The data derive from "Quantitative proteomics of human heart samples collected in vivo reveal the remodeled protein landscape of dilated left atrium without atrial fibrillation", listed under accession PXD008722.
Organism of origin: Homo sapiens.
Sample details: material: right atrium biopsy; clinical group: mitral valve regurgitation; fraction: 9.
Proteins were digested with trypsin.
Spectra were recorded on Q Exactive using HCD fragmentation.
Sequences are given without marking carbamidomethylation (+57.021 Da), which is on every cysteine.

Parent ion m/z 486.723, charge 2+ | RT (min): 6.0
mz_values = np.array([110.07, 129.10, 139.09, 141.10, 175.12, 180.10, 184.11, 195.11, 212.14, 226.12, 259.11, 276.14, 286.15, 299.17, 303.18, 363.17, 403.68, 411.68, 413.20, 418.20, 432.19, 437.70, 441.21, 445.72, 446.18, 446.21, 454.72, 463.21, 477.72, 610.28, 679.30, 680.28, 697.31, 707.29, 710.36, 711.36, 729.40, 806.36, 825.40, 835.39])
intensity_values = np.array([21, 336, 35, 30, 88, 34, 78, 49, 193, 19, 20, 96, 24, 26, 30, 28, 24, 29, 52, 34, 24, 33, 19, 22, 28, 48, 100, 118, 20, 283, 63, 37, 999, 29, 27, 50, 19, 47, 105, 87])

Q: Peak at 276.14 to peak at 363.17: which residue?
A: Taking the difference yields 87.03, in agreement with serine (S), residue mass 87.03.

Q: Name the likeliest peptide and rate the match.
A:
#1 M[Oxidation]KSFCQR (0.99)

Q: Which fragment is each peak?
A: {"175.12": "y_1+", "303.18": "y_2+", "463.21": "y_3+", "610.28": "y_4+", "697.31": "y_5+", "825.40": "y_6+", "413.20": "y_6++", "276.14": "b_2+", "363.17": "b_3+", "286.15": "y_2-NH3+", "446.18": "y_3-NH3+", "679.30": "y_5-H2O+", "680.28": "y_5-NH3+", "212.14": "b_2-CH4SO+", "259.11": "b_2-NH3+", "299.17": "b_3-CH4SO+", "454.72": "p-CH4SO++", "477.72": "p-H2O++"}

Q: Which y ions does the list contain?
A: y1, y2, y3, y4, y5 and y6.

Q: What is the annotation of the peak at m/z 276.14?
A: The annotation at m/z 276.14 is b_2+, which stands for the first 2 residues (MK), charge 1+.

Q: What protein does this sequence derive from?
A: Glucose-6-phosphate isomerase (GPI, P06744), residues 129 to 135.